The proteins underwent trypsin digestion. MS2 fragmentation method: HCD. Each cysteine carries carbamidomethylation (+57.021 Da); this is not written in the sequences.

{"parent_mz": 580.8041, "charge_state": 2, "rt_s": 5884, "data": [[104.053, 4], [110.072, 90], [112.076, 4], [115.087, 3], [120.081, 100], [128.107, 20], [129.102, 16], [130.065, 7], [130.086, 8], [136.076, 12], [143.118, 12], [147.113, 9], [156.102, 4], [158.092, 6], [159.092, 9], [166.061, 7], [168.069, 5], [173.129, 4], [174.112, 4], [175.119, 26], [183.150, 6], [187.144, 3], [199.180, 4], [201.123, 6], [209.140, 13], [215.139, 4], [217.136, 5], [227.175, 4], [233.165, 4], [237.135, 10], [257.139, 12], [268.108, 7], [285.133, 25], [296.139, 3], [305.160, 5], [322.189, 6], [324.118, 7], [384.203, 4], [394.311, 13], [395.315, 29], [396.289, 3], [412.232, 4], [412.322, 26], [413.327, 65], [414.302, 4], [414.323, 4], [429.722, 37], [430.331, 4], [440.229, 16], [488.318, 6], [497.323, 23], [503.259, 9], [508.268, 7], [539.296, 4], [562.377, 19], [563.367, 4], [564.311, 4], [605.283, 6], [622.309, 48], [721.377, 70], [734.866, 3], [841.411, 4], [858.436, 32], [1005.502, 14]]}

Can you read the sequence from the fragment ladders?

The precursor, m/z 580.8041 with charge state 2+, has neutral mass 1159.594 Da.

From the C-terminus, the y series, with water plus one proton (19.018) as its origin:
y1 175.119: +156.101 = R
y2 322.189: +147.070 = F
y3 508.268: +186.079 = W
y4 622.309: +114.041 = N
y5 721.377: +99.068 = V
y6 858.436: +137.059 = H
y7 1005.502: +147.066 = F
Beyond the last y ion, up to the whole peptide (MH+): 155.10 = L/I with the terminal +42.01

b series, N-terminal end first, starting from the mass of a proton (1.007):
b1 156.102: +155.095 = L/I with the terminal +42.01
b3 440.229: +284.127 = possibly F + H
b4 539.296: +99.067 = V

The matching sequence is [Acetyl]-IFHVNWFR, which has a calculated mass of 1159.593 Da. The masses do not tell L from I, so that choice is not read from the ladders.

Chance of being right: 99%
Peak assignments: F immonium (120.08) | H immonium (110.07) | y5 (721.38) | y4 (622.31) | y6++ (429.72) | y6 (858.44) | y1 (175.12) | int FH (285.13) | a1 (128.11) | b3 (440.23) | y7 (1005.50) | int HV-CO (209.14) | int FH-CO (257.14) | int HV (237.14) | y7++ (503.26) | W immonium (159.09) | y3 (508.27) | y4-NH3 (605.28) | y2 (322.19) | y1-NH3 (158.09) | y2-NH3 (305.16) | b4 (539.30) | int FHV (384.20) | a3 (412.23) | b1 (156.10) | y6-NH3 (841.41)